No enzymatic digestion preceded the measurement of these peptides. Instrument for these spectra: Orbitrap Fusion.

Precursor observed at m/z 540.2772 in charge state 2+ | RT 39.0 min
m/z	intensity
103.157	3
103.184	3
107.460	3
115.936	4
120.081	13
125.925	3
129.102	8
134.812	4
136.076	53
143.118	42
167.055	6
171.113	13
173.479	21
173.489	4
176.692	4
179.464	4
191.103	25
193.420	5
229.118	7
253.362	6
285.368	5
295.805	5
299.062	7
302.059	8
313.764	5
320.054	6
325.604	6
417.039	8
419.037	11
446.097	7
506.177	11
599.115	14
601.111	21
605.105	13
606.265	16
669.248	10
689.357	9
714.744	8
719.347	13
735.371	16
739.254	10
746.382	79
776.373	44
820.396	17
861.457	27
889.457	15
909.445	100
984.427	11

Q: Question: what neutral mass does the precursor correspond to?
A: M = (m/z − 1.00728) × 2 = 1078.540 Da.

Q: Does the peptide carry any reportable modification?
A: The answer is no.

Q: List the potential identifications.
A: GLYGNRDLTA (99%)

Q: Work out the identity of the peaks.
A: 191.103 y2+ | 689.357 y6+ | 746.382 y7+ | 909.445 y8+ | 171.113 b2+ | 776.373 b7+ | 889.457 b8+ | 143.118 a2+ | 861.457 a8+ | 229.118 internal DL | 136.076 Y immonium

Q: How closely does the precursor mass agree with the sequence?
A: The theoretical m/z is 540.2776, which gives an error of -0.8 ppm.

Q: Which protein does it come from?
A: Putative STAG3-like protein 1 (STAG3L1, P0CL83), residues 70 to 79; number of other genes with the same peptide: 2.

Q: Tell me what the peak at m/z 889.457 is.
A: The ion b8+ accounts for m/z 889.457: the first 8 residues (GLYGNRDL), charge 1+.

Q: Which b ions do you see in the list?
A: b2, b7 and b8.